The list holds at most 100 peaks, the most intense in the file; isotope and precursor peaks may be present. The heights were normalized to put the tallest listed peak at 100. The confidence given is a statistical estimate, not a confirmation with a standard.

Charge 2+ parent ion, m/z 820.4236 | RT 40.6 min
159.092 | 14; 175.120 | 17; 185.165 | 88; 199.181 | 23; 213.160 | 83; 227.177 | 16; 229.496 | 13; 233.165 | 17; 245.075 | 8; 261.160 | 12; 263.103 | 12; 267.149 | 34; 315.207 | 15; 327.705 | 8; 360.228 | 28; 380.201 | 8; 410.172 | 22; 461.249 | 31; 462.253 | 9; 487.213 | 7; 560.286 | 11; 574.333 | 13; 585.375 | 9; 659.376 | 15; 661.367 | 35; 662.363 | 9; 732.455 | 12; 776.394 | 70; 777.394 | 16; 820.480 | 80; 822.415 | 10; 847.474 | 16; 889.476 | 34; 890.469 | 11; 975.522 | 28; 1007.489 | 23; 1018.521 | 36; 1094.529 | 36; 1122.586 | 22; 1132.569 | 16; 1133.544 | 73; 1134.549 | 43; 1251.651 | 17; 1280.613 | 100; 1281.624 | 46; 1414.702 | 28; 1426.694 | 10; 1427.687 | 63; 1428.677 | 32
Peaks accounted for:
ion	m/z
y1	175.120
a2	185.165
b2	213.160
int LF-CO	233.165
int DE	245.075
int LF	261.160
int FD	263.103
b3	360.228
int FFD	410.172
y4	461.249
y4 M+1	462.253
y5	574.333
y6	661.367
y7	776.394
y7 M+1	777.394
y8	889.476
y9	1018.521
y10	1133.544
y10 M+1	1134.549
y11	1280.613
y11 M+1	1281.624
y12	1427.687
Assignment: VLFFDELDSIGTQR (near certain, 99%)
Modifications: none
Molecular formula: C74H114N18O24
Explained intensity: 62%
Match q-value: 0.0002
Precursor neutral mass: 1638.833 Da
Order not shown by the fragments: V1-L2, G11-Q13

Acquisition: Sample conditions: organism: Plasmodium falciparum; strain: NF54; extract: streptavidin pull-down of biotinylated proteins; method: nanoLC-MS/MS Orbitrap Exploris 480 DDA positive mode. The digestion used trypsin. The technique used to fragment the peptides was HCD.